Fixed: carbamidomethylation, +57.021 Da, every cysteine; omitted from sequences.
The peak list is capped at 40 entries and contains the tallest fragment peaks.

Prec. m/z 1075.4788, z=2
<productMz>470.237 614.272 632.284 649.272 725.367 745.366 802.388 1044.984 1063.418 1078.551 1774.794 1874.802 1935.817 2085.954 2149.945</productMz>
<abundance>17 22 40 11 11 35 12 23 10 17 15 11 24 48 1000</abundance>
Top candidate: TLCWAIGSISGAM[Oxidation]HEEDEK
Est. probability: 0.85
Close rivals: none found
Modified residues: oxidation on M13 | Molecular formula: C90H140N24O33S2 | Calculated mass: 2148.9456 Da | Precursor error: -1.2 ppm | Matched intensity: 89% | Backbone bonds with an ion: 6 of 18 | Residues the ladder does not order: T1-L2, C3-A5, S8-H14, E15-D17, E18-K19
Peaks accounted for: 614.272 is b5-H2O, 632.284 is b5, 649.272 is y5, 745.366 is b6, 802.388 is b7, 1874.802 is b17, 1935.817 is y17, 2149.945 is precursor

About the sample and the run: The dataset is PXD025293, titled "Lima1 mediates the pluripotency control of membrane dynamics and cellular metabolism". Taxonomy: Mus musculus. Sample details: treatment: proximity-dependent biotinylation of Lima1 interactors; extract: anti-biotin antibody enrichment of biotinylated peptides. Proteins were digested with trypsin. Spectra were acquired on timsTOF Pro. Charge deconvolution was applied to those fragments whose charge was readable.